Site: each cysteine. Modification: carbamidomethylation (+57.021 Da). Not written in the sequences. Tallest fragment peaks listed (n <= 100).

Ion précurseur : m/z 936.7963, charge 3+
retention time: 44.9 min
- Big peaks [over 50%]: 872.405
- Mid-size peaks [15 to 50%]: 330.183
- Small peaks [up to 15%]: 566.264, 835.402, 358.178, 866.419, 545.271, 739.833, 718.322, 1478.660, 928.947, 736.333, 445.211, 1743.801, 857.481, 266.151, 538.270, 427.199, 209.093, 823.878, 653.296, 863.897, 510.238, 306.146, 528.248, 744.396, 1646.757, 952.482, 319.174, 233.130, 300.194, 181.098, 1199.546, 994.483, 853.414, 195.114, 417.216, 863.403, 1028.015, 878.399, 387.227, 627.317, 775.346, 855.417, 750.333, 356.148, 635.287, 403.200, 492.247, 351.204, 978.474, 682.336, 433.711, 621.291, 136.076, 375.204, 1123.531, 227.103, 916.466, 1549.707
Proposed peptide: [Gln->pyro-Glu]-QPPPYSTVVIPPAPEEEQPSHPEGSR, very high, 99%
Formula: C125H186N32O42
Explained intensity: 81%
Bonds covered: 17 of 25
Protein: Transmembrane protein 139 (TMEM139, Q8IV31)
Organism: Homo sapiens
Measured neutral mass: 2807.367 Da
Order not fixed by the main ion series: Q1-P2, P14-E17, P19-S20, P22-E23, G24-R26
Assignments: 872.405 is y16 2+, 566.264 is b5, 835.402 is b8-H2O, 358.178 is int PPY, 866.419 is y8, 545.271 is y5, 739.833 is y13 2+, 1478.660 is y13, 928.947 is y17 2+, 736.333 is b7-H2O, 445.211 is int PPYS, 1743.801 is y16, 266.151 is int PPA, 538.270 is a5, 209.093 is b2, 823.878 is y15 2+, 653.296 is b6, 863.897 is y16-NH3 2+, 306.146 is b3, 528.248 is y5-NH3, 1646.757 is y15, 952.482 is b9, 319.174 is y3, 300.194 is int TVV, 181.098 is a2, 994.483 is y9, 853.414 is b8, 195.114 is int PP, 863.403 is y16-H2O 2+, 1028.015 is y19 2+, 387.227 is int STVV, 775.346 is y14 2+, 356.148 is int PEE, 635.287 is b6-H2O, 403.200 is b4, 492.247 is int PPAPE, 978.474 is y18 2+, 682.336 is y6, 433.711 is y8 2+, 621.291 is int PPAPEE, 136.076 is immonium Y, 375.204 is a4, 227.103 is int PE, 1549.707 is y14

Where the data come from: Material from Homo sapiens was analysed. Ion dissociation was performed by HCD.